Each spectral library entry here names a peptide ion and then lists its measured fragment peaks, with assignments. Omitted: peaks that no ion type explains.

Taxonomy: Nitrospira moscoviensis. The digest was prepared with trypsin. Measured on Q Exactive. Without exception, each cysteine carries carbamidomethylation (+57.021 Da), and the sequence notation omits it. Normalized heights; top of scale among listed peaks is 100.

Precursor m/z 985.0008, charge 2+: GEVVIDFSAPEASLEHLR
175.119	13	y1
187.070	42	b2
199.142	10	VV internal
258.145	21	a3
286.138	100	b3
385.208	37	b4
425.261	11	y3
825.450	22	y7
1051.552	92	y9
1122.584	27	y10
1209.620	43	y11
1356.684	26	y12
1471.707	41	y13
1584.783	16	y14
How sure: very strong

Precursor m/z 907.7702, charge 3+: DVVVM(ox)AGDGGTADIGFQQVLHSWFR
187.107	57	a2
191.084	9	M(ox)A-CO internal
199.143	8	VV internal
215.102	100	b2
219.079	10	M(ox)A internal
247.109	15	VM(ox) internal
314.170	76	b3
318.148	8	VM(ox)A internal
322.185	12	y2
346.179	13	VVM(ox) internal
391.128	7	M(ox)AGD internal
413.238	15	b4
461.209	8	GFQQ internal
508.270	13	y3
595.296	42	y4
702.857	10	y11++
732.354	48	y5
759.403	12	y12++
759.899	12	y12++ isotope
845.437	40	y6
852.428	7	y14++
944.514	14	y7
959.980	7	y17++
960.485	10	y17++ isotope
1046.005	6	y19++
1055.536	7	y8-NH3
1072.566	21	y8
1081.527	13	y20++
1200.621	24	y9
1347.686	14	y10
1404.713	55	y11
1517.802	14	y12
1632.823	14	y13
1703.858	7	y14
1704.857	8	y14 isotope
How sure: very strong

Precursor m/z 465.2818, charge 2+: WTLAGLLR
86.097	69	immonium L/I
159.091	100	immonium W
175.118	60	y1
260.138	13	a2
270.123	14	b2-H2O
271.175	16	y2-NH3
458.305	25	y4
529.344	56	y5
642.428	63	y6
743.468	31	y7
How sure: very strong

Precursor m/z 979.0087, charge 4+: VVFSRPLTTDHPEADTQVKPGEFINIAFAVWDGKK
332.228	47	y3
413.166	20	PEAD internal
431.191	36	PGEF internal
447.253	22	y4
544.276	14	PGEFI internal
589.345	13	b5
627.334	26	b11++
633.333	37	y5
672.370	13	y12-H2O++
732.407	18	y6
740.383	24	b13++
775.898	19	b14++
803.434	32	y7
833.411	36	b15++
874.932	12	b16-H2O++
883.937	22	b16++
896.467	25	y16++
927.135	16	b25+++
927.471	35	b25+++ isotope
938.963	27	b17-H2O++
947.961	59	b17++
950.506	44	y8
988.509	17	b27+++
997.496	72	b18++
1021.539	92	y9
1061.545	25	b19++
1116.600	100	b10
1134.624	24	y10
1248.669	39	y11
1253.656	81	b11
1330.675	21	y24++
1361.741	15	y12
1791.936	35	y16
How sure: very strong

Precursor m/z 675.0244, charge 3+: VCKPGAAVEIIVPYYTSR
169.132	11	VP-CO internal
171.112	5	AV internal
175.118	24	y1
197.127	5	VP internal
199.180	5	II-CO internal
226.117	5	PGA internal
226.155	5	KP internal
227.175	5	II internal
233.127	10	PY-CO internal
243.131	5	b4++
260.105	8	b2
261.122	14	PY internal
289.129	5	CK internal
297.156	10	PGAA internal
393.693	16	y6++
396.223	9	PGAAV internal
424.186	7	PYY internal
456.729	8	b9++
525.264	7	PGAAVE internal
526.260	17	y4
684.353	8	b7
689.323	15	y5
769.352	6	y6-NH3
783.414	5	b8
786.374	100	y6
885.438	27	y7
912.461	23	b9
998.521	11	y8
1025.539	14	b10
1111.617	7	y9
How sure: very strong